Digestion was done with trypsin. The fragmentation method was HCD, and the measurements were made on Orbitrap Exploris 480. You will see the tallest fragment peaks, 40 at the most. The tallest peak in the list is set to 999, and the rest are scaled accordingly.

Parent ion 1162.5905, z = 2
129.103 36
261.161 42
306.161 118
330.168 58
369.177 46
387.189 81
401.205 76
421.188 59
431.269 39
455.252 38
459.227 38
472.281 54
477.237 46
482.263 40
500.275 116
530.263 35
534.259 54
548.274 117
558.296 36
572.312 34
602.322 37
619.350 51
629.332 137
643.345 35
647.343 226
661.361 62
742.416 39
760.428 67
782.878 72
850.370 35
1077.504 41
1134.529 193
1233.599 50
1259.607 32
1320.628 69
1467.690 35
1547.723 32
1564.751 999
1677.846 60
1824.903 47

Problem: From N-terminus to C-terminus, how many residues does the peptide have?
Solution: The peptide has 22 residues.

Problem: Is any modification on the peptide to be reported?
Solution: Modifications to report: none.

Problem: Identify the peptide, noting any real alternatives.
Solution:
#1 VASEIFIPFSVGGGINTVDDMR (confidence 99%)

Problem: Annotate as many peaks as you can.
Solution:
IF internal: 261.161
y2: 306.161
SEI internal: 330.168
b4-H2O: 369.177
b4: 387.189
ASEI internal: 401.205
y3: 421.188
a5: 472.281
SEIF internal: 477.237
b5-H2O: 482.263
b5: 500.275
a6: 619.350
b6-H2O: 629.332
b6: 647.343
b7-H2O: 742.416
b7: 760.428
y15++: 782.878
y7: 850.370
y10: 1077.504
y11: 1134.529
y12: 1233.599
y13: 1320.628
y14: 1467.690
y15-NH3: 1547.723
y15: 1564.751
y16: 1677.846
y17: 1824.903

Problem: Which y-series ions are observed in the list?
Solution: y2, y3, y7, y10, y11, y12, y13, y14, y15, y16 and y17.